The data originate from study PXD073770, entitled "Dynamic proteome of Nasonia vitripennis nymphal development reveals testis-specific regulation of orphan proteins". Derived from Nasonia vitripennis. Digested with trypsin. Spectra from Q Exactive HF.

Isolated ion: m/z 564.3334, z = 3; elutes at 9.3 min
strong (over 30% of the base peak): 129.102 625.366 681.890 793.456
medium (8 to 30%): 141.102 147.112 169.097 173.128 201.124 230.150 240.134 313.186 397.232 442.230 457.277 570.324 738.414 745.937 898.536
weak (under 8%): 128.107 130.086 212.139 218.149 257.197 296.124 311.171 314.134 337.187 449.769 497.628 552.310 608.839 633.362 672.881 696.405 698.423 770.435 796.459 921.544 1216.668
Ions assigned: 147.112 [y1 +K], 218.149 [y2 +A], 457.277 [y5 +PAA], 625.366 [y7 +PA], 313.186 [y7++], 696.405 [y8 +A], 793.456 [y9 +P], 397.232 [y9++], 921.544 [y10 +K], 633.362 [y13++ +SEK], 681.890 [y14++ +P], 745.937 [y15++ +K], 497.628 [y15+++], 796.459 [y16++ +T], 201.124 [b2 +VT], 770.435 [b7], 898.536 [b8 +K], 449.769 [b8++], 129.102 [y1-H2O], 130.086 [y1-NH3], 672.881 [y14-H2O++], 173.128 [a2], 141.102 [internal PA-CO], 169.097 [internal PA], 212.139 [internal TK-H2O], 230.150 [internal TK], 240.134 [internal APA], 257.197 [internal KK], 296.124 [internal PSE-H2O], 311.171 [internal APAA], 314.134 [internal PSE], 337.187 [internal PAPA], 442.230 [internal KPSE], 570.324 [internal PSEKK]
Suggested sequence: VTKPSEKKPAPAPAAAK, 0.99
Chemical formula: C76H131N21O22 | Theoretical neutral mass: 1689.9778 Da | Precursor error: +0.4 ppm | Explained intensity: 94% | Cleavages seen: 11 of 16 | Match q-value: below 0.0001 | Source protein: Large ribosomal subunit protein uL23 N-terminal domain-containing protein (100119686, A0A7M7M2D1) | Observed mass: 1689.978 Da | Stretches of unproven order: S5-K7, P11-A12, P13-A15